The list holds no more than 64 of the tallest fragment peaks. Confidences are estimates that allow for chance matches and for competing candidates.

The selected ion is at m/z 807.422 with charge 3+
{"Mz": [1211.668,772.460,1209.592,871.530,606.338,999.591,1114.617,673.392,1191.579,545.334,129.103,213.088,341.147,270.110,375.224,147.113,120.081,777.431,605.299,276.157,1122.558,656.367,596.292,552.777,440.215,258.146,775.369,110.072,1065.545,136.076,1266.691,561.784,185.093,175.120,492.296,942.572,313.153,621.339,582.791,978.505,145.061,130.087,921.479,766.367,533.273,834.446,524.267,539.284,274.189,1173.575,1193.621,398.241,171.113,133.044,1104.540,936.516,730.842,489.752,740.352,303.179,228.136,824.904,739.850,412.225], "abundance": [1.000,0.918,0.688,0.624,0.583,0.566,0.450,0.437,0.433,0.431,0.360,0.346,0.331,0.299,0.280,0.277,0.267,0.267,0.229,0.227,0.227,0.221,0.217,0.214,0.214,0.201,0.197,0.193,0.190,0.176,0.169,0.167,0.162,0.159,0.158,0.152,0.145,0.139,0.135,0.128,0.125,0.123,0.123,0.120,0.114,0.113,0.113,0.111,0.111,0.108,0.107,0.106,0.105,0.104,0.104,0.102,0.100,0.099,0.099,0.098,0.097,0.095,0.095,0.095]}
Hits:
1. [+42.0106]-KALHEGVGSGSGSPDGAVVQGLVEK, probability 90%
PTMs: acetylation on the N-terminus
Calculated monoisotopic mass: 2419.2343 Da
Intensity explained: 88%
Cleavages seen: 20 of 24
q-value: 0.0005
Residues whose order the peaks leave open: A2-H4, G6-V7, G21-L22
Labelled peaks: [(1211.668, "y12"), (772.460, "y7"), (1209.592, "b13"), (871.530, "y8"), (606.338, "y12 2+"), (999.591, "y10"), (1114.617, "y11"), (673.392, "y6"), (1191.579, "b13-H2O"), (545.334, "y5"), (129.103, "y1-H2O"), (213.088, "int PD"), (341.147, "int PDGA"), (270.110, "int PDG"), (375.224, "y3"), (147.113, "y1"), (777.431, "b7"), (605.299, "b13 2+"), (276.157, "y2"), (1122.558, "b12"), (656.367, "y6-NH3"), (596.292, "b13-H2O 2+"), (552.777, "b12-H2O 2+"), (440.215, "int PDGAV"), (258.146, "y2-H2O"), (775.369, "b17 2+"), (110.072, "imm(H)"), (1065.545, "b11"), (561.784, "b12 2+"), (185.093, "int SP"), (492.296, "b4"), (942.572, "y9"), (621.339, "b5"), (978.505, "b10"), (145.061, "int GS"), (130.087, "y1-NH3"), (921.479, "b9"), (766.367, "b17-H2O 2+"), (533.273, "b11 2+"), (834.446, "b8"), (524.267, "b11-H2O 2+"), (539.284, "int PDGAVV"), (398.241, "int AVVQ"), (171.113, "b1"), (1104.540, "b12-H2O"), (730.842, "b16-H2O 2+"), (489.752, "b10 2+"), (740.352, "b16 2+ iso1"), (228.136, "int VQ"), (824.904, "b18 2+"), (739.850, "b16 2+")]

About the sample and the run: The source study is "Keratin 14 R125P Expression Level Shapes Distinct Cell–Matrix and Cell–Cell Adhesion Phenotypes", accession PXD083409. In terms of species, the sample is from Homo sapiens. The sample: material: integrin adhesion complexes from keratinocytes; time: 72 h culture; extract: DTBP-crosslinked integrin adhesion complex isolation, in-gel trypsin digestion. Proteins were cut into peptides with trypsin. These spectra were measured on Q Exactive HF.